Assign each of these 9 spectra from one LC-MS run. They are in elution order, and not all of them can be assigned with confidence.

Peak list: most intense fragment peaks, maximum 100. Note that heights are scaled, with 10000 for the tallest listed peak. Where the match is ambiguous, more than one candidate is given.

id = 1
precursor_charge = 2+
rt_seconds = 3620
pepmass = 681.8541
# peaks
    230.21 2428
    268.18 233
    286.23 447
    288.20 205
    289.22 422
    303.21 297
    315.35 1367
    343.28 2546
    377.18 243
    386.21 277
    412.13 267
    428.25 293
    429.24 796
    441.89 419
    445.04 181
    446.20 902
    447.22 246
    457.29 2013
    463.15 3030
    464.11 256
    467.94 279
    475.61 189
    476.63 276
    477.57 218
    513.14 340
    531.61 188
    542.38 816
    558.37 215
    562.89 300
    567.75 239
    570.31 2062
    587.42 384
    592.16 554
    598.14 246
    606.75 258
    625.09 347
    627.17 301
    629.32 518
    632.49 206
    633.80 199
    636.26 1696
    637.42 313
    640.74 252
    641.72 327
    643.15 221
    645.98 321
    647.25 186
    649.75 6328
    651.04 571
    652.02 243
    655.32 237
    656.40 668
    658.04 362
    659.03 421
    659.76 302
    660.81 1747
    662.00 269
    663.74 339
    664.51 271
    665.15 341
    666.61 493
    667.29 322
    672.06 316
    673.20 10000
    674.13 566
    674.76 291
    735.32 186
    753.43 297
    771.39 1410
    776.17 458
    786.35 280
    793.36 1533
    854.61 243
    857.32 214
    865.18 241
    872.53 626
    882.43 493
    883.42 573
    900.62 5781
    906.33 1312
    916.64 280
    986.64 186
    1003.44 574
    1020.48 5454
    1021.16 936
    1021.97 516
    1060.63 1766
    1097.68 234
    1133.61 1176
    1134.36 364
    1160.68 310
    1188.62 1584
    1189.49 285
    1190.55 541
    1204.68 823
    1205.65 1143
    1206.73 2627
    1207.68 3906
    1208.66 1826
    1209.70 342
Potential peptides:
* (+229.16)-INLNSQ(+0.98)C(+57.02)QR (99%)
Mods: a TMT 6/10/11-plex tag on the N-terminus, deamidation on Q6 and carbamidomethylation on C7
Measured neutral mass: 1361.694 Da
Annotated peaks: 286.23 y2-NH3, 303.21 y2, 315.35 a1, 343.28 b1, 429.24 a2, 446.20 y3-NH3, 447.22 y3-NH3 isotope, 457.29 b2, 463.15 y3, 464.11 y3 isotope, 542.38 a3, 570.31 b3, 673.20 precursor-H2O++, 753.43 b5-H2O, 771.39 b5, 793.36 y6, 882.43 b6-H2O, 883.42 b6-NH3, 900.62 b6, 906.33 y7, 1003.44 y8-NH3, 1020.48 y8, 1060.63 b7, 1188.62 b8, 1189.49 b8 isotope

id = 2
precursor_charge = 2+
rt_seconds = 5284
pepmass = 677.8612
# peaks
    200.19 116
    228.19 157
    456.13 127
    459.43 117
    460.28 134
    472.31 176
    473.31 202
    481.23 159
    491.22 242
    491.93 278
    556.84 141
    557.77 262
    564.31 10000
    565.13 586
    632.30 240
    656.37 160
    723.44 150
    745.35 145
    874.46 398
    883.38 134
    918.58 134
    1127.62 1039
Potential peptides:
* NIPGVELC(+57.02)PVTR (90%)
Mods: carbamidomethylation on C8
Measured neutral mass: 1353.708 Da
Annotated peaks: 200.19 a2, 228.19 b2, 472.31 y4, 564.31 y10++, 632.30 y5, 723.44 b7, 874.46 y7, 1127.62 y10

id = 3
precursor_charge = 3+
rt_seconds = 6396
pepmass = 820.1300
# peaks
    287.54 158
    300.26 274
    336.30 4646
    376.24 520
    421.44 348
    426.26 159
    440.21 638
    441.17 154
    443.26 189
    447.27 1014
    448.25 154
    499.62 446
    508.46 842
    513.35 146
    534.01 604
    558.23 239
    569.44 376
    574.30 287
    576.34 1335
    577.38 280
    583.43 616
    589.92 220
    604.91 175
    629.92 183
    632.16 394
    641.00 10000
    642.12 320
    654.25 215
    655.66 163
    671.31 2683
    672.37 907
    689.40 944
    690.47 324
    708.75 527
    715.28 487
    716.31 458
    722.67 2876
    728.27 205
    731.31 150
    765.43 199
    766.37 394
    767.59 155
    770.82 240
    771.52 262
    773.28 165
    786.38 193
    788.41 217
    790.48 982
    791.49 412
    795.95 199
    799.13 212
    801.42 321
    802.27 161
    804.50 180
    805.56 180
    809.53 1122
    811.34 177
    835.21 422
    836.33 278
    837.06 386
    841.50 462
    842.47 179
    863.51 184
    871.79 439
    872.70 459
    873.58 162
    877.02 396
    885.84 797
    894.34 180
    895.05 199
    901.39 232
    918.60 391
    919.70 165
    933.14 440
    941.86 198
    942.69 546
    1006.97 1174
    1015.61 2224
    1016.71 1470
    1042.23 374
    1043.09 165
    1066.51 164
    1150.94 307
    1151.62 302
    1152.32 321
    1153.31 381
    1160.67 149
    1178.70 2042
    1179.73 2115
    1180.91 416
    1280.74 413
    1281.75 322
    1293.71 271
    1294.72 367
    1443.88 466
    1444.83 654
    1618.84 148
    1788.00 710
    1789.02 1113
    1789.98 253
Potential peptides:
* (+229.16)-GRLN(+0.98)GLPQVDYPQTLEAK(+229.16) (98%)
Mods: a TMT 6/10/11-plex tag on the N-terminus, deamidation on N4 and a TMT 6/10/11-plex tag on K18
Measured neutral mass: 2457.368 Da
Annotated peaks: 336.30 b4++, 376.24 y1, 421.44 b6++, 443.26 b2, 447.27 y2, 448.25 y2 isotope, 508.46 y7++, 574.30 b9-H2O++, 576.34 y3, 577.38 y3 isotope, 583.43 b9++, 589.92 y8++, 641.00 b10++, 671.31 b4, 689.40 y4, 690.47 y4 isotope, 722.67 b11++, 728.27 b5, 770.82 b12++, 790.48 y5, 791.49 y5 isotope, 809.53 y12++, 841.50 b6, 842.47 b6 isotope, 918.60 y6, 919.70 y6 isotope, 933.14 b15-H2O++, 1006.97 b16++, 1015.61 y7, 1016.71 y7 isotope, 1042.23 b17++, 1178.70 y8, 1280.74 b10, 1281.75 b10 isotope, 1293.71 y9, 1443.88 b11, 1788.00 y14

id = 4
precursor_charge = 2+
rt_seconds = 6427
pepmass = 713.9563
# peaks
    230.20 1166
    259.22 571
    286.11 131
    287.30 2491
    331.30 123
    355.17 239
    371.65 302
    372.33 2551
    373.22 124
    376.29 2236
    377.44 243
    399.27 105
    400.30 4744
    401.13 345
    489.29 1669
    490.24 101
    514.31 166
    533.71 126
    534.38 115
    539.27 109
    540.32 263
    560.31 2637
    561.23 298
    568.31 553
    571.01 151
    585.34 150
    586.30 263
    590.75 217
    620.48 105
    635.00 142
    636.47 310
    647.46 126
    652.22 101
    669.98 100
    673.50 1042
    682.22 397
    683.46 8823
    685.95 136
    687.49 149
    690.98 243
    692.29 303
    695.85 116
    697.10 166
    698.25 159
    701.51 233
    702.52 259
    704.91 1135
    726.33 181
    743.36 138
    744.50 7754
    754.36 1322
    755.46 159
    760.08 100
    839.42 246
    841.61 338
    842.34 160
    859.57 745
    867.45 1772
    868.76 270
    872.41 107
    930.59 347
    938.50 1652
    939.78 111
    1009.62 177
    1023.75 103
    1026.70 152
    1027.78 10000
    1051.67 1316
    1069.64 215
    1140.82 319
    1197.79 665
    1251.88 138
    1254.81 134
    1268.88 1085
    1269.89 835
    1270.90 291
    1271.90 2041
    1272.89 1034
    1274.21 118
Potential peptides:
* (+229.16)-GLPADAIALK(+229.16) (99%)
Mods: a TMT 6/10/11-plex tag on the N-terminus and a TMT 6/10/11-plex tag on K10
Measured neutral mass: 1425.898 Da
Annotated peaks: 259.22 a1, 287.30 b1, 372.33 a2, 376.29 y1, 377.44 y1 isotope, 400.30 b2, 401.13 b2 isotope, 489.29 y2, 490.24 y2 isotope, 540.32 a4, 560.31 y3, 561.23 y3 isotope, 568.31 b4, 673.50 y4, 683.46 b5, 704.91 precursor-H2O++, 744.50 y5, 754.36 b6, 755.46 b6 isotope, 841.61 y6-H2O, 859.57 y6, 867.45 b7, 930.59 y7, 938.50 b8, 1027.78 y8, 1051.67 b9, 1140.82 y9

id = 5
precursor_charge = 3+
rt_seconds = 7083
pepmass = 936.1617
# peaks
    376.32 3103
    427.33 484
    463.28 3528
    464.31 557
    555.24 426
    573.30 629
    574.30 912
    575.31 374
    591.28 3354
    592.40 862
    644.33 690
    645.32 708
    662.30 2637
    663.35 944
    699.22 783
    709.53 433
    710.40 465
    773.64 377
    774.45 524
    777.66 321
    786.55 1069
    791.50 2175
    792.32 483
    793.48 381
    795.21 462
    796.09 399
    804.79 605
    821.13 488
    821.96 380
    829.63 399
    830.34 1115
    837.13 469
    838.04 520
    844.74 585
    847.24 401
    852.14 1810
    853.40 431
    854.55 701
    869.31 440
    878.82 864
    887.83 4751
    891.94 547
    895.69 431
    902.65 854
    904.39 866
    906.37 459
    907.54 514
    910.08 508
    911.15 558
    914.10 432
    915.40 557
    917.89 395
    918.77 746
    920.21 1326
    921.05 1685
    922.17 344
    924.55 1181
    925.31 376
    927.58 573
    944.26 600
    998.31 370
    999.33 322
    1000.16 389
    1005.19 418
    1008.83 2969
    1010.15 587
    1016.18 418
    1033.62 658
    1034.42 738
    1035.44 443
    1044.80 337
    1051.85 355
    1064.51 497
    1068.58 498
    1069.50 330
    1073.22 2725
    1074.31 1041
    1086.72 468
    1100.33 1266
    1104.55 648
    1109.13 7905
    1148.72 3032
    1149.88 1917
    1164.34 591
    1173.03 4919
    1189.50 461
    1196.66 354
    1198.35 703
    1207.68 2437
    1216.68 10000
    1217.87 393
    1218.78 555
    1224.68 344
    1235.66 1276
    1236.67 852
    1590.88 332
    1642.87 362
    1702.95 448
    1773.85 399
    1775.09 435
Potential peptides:
* NLLAEEHVEISPEQLALEEAQSK(+229.16) (99%)
Mods: a TMT 6/10/11-plex tag on K23
Measured neutral mass: 2805.463 Da
Annotated peaks: 376.32 y1, 463.28 y2, 464.31 y2 isotope, 574.30 y3-NH3, 575.31 y3-NH3 isotope, 591.28 y3, 592.40 y3 isotope, 662.30 y4, 663.35 y4 isotope, 774.45 y5-NH3, 786.55 y12++ or b14-H2O++, 791.50 y5, 792.32 y5 isotope, 830.34 y13++, 852.14 b15++, 878.82 b16-H2O++ or b16-NH3++, 887.83 b16++, 906.37 b8, 920.21 y6, 1008.83 b18++, 1033.62 y7, 1073.22 b19++, 1104.55 y8, 1148.72 b10, 1149.88 b10 isotope, 1173.03 b21++, 1198.35 y19++, 1235.66 b11, 1236.67 b11 isotope, 1702.95 b15, 1773.85 b16

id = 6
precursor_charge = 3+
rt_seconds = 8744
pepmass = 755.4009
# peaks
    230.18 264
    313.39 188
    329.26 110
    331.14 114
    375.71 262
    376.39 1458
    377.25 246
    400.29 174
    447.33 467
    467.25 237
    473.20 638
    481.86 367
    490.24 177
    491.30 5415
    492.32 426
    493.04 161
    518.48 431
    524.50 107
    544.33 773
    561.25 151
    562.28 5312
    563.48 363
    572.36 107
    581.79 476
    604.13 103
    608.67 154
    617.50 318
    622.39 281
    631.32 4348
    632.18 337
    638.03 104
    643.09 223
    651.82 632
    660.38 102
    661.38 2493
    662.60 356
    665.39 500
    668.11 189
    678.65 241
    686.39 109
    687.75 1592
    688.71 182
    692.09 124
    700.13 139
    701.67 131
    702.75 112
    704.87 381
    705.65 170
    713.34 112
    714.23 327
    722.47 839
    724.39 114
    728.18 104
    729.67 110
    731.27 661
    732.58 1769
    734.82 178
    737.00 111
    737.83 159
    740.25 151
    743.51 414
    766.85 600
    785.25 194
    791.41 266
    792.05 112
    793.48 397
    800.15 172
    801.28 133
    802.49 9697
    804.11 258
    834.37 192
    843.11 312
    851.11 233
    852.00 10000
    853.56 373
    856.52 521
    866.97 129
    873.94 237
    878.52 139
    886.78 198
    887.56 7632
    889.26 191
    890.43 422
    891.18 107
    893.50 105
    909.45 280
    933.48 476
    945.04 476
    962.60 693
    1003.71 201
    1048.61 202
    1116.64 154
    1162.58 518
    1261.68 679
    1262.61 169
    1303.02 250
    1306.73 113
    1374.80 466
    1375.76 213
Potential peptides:
* (+229.16)-TSWDDVDNVLSAAVADK(+229.16) (99%)
Mods: a TMT 6/10/11-plex tag on the N-terminus and a TMT 6/10/11-plex tag on K17
Measured neutral mass: 2263.181 Da
Annotated peaks: 376.39 y1, 377.25 y1 isotope, 491.30 y2, 492.32 y2 isotope, 544.33 y3-H2O, 562.28 y3, 581.79 b8++, 631.32 b9++, 661.38 y4, 687.75 b10++, 722.47 b11-H2O++, 732.58 y5, 802.49 b13++, 852.00 b14++, 887.56 b15++, 890.43 y7, 933.48 b6, 945.04 b16++, 1003.71 y8, 1048.61 b7, 1162.58 b8, 1261.68 b9, 1262.61 b9 isotope, 1374.80 b10, 1375.76 b10 isotope

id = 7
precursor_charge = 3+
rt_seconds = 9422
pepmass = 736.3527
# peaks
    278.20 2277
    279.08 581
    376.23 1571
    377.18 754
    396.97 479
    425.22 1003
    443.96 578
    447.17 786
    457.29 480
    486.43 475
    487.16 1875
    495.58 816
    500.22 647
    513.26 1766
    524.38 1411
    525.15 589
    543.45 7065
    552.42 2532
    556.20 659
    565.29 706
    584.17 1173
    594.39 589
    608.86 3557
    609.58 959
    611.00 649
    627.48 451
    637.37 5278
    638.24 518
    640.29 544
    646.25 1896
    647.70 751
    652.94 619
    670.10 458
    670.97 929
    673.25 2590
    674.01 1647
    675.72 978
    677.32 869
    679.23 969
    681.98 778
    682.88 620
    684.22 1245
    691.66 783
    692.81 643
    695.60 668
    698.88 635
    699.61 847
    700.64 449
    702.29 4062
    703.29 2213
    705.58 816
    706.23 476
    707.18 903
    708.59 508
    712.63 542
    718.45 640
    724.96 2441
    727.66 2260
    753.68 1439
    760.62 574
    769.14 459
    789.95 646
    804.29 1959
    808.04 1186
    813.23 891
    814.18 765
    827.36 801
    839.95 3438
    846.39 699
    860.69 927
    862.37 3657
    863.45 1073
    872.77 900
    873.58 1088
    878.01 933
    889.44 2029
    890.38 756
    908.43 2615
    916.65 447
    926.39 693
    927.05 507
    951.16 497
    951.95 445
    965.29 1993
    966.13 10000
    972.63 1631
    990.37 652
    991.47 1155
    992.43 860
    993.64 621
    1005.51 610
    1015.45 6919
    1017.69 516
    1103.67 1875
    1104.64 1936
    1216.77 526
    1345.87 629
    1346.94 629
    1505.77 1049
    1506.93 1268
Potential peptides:
* (+229.16)-EAC(+57.02)EAVTILEC(+57.02)PPMVVC(+57.02) (90%)
Mods: a TMT 6/10/11-plex tag on the N-terminus, carbamidomethylation on C3, carbamidomethylation on C11 and carbamidomethylation on C17
Measured neutral mass: 2206.036 Da
Annotated peaks: 278.20 y2, 543.45 b8-H2O++, 552.42 b8++, 608.86 b9++, 673.25 b10++, 702.29 y6, 703.29 y6 isotope, 753.68 b11++, 862.37 y7, 863.45 y7 isotope, 889.44 b6, 890.38 b6 isotope, 972.63 b7-H2O, 990.37 b7, 991.47 y8, 992.43 y8 isotope, 1015.45 b16++, 1103.67 b8, 1104.64 y9, 1216.77 b9, 1345.87 b10, 1346.94 b10 isotope, 1505.77 b11

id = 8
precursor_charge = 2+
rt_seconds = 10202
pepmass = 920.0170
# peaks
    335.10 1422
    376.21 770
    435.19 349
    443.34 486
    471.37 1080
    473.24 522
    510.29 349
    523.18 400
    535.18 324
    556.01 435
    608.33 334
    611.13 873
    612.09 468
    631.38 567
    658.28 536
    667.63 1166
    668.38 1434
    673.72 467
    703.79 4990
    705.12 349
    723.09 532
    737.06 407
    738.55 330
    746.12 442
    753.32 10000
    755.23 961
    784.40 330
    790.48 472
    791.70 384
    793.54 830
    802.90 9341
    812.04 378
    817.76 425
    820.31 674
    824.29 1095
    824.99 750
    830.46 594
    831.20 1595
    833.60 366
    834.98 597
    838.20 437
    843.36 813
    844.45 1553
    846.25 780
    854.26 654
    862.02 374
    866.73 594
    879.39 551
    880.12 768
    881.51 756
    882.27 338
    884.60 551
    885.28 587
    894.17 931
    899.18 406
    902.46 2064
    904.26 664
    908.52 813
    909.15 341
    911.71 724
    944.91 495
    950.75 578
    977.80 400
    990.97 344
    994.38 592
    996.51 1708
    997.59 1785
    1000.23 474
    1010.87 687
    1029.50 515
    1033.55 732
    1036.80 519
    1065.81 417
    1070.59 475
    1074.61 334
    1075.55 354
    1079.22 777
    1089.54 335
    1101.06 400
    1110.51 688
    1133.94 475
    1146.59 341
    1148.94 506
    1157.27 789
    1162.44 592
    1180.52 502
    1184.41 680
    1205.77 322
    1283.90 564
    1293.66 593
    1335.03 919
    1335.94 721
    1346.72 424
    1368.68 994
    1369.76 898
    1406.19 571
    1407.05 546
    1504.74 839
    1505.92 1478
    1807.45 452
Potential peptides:
* (+229.16)-AGIPSLDLPQIAVVGC(+57.02) (75%)
Measured neutral mass: 1838.019 Da
Annotated peaks: 335.10 y3, 443.34 a3, 471.37 b3, 843.36 y8, 996.51 b8, 1075.55 b9-H2O, 1368.68 y13, 1369.76 y13 isotope, 1504.74 b13

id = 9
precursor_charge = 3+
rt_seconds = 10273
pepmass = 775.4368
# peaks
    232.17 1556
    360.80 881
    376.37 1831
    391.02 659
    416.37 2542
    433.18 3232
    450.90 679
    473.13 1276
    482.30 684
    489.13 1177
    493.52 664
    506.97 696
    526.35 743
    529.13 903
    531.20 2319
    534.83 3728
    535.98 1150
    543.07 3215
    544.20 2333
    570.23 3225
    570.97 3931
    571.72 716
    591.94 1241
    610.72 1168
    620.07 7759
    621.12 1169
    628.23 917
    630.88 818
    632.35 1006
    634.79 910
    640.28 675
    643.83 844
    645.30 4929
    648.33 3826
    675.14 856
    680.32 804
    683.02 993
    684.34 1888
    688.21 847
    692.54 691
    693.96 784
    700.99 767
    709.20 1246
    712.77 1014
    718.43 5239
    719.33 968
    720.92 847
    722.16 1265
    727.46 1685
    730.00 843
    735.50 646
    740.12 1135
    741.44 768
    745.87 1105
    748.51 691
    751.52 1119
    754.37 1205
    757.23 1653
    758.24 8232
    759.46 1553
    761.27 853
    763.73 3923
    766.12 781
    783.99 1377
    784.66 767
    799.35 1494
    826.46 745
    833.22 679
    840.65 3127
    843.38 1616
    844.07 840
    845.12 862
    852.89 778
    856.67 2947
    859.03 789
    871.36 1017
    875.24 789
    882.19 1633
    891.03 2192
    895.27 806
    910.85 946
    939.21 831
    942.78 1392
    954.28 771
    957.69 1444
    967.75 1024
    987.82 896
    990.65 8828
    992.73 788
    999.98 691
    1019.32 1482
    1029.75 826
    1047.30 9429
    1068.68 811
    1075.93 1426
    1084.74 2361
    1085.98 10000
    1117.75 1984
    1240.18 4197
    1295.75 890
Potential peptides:
* (+229.16)-WLNQ(+0.98)ANQPLSALITQALGR (70%)
* (+229.16)-WLN(+0.98)QANQPLSALITQALGR (20%)
* (+229.16)-WLNQAN(+0.98)QPLSALITQALGR (5%)
The fragments leave the site open.
Measured neutral mass: 2323.289 Da
Annotated peaks (top candidate): 232.17 y2, 416.37 y4 or b1, 526.35 y5-H2O, 645.30 y6, 648.33 b9++, 718.43 b11-H2O++, 727.46 b11++, 783.99 b12++, 826.46 b5-NH3, 840.65 b13++, 843.38 b5, 882.19 b14-H2O++, 891.03 b14++, 942.78 y9, 957.69 b6, 990.65 b16++, 1029.75 y10, 1047.30 b17++, 1068.68 b7-NH3, 1075.93 b18++, 1295.75 b9

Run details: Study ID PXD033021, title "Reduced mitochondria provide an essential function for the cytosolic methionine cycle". Organism(s): Paratrimastix pyriformis. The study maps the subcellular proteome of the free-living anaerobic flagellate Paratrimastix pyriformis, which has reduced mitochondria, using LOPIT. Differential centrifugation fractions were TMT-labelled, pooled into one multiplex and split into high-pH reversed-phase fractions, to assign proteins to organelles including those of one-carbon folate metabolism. Recorded for this sample: material: cells; tmt channels: differential centrifugation subcellular fractions (LOPIT). Proteolysis: trypsin. Instrument and fragmentation method: Orbitrap Fusion, CID. MS2 resolution: low (0.5 m/z tolerance).